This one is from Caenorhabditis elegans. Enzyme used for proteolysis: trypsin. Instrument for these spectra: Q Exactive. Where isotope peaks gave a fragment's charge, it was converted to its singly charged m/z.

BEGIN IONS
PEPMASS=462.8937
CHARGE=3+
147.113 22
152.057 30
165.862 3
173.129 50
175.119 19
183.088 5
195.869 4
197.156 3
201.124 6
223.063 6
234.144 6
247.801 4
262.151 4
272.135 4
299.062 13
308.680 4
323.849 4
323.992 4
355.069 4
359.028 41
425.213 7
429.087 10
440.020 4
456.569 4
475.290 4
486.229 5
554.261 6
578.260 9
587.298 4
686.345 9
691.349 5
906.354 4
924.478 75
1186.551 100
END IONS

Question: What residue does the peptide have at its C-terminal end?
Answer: Arginine, i.e. R.

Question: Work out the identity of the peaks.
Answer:
175.119,y1
262.151,y2
425.213,y3
554.261,y4
1186.551,y9
201.124,b2
686.345,b6
173.129,a2
272.135,int. RD
486.229,int. VRDD

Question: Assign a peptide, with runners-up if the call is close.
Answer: SIVRDDFEYSR (almost certain)

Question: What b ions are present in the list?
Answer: b2 and b6.

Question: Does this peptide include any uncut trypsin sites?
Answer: Yes; the enzyme missed 1, after R4.

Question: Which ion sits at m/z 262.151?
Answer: The peak at m/z 262.151 belongs to y2, i.e. the last 2 residues (SR), charge 1+.

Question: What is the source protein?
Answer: Kinetochore null protein 2 (knl-2, O44548), residues 407 to 417.